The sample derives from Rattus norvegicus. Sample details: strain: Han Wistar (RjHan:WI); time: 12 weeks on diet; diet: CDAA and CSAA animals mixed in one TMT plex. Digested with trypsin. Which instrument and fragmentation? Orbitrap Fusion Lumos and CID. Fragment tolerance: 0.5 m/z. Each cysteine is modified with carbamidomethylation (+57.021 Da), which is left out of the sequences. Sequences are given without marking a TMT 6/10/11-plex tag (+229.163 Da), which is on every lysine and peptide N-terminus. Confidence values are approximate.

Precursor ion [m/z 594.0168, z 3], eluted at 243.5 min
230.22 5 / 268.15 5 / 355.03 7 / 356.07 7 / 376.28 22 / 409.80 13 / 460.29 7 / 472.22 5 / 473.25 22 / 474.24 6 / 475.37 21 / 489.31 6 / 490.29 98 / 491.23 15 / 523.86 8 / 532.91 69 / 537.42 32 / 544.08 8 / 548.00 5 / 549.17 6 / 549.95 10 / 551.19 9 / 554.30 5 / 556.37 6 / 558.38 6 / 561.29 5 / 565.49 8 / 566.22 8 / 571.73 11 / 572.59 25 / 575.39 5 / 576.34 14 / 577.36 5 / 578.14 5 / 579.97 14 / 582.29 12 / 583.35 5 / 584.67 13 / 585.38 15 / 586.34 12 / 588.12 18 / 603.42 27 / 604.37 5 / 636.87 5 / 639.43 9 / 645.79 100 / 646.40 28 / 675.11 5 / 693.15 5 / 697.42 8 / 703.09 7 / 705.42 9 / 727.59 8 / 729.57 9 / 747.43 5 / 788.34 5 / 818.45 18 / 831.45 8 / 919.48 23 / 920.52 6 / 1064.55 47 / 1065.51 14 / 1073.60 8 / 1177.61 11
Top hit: TFLNLMDLLNK [confident, 99%]
Modified residues: only the fixed ones | Calculated monoisotopic mass: 1779.0370 Da | Share of listed intensity explained: 57% | Cleavages seen: 7 of 10 | Observed mass: 1779.029 Da | Order not shown by the fragments: T1-N4
Ion assignments: 376.28 [y1+] | 409.80 [b5++] | 460.29 [b2-H2O+] | 475.37 [b6++] | 490.29 [y2+] | 491.23 [y2+ isotope] | 523.86 [b7-H2O++] | 532.91 [b7++] | 585.38 [y3-H2O+] | 588.12 [prec-H2O+++] | 603.42 [y3+] | 604.37 [y3+ isotope] | 636.87 [b9-H2O++] | 645.79 [b9++] | 703.09 [b10++] | 705.42 [b4+] | 818.45 [b5+] | 831.45 [y5+] | 1064.55 [b7+] | 1065.51 [b7+ isotope] | 1177.61 [b8+]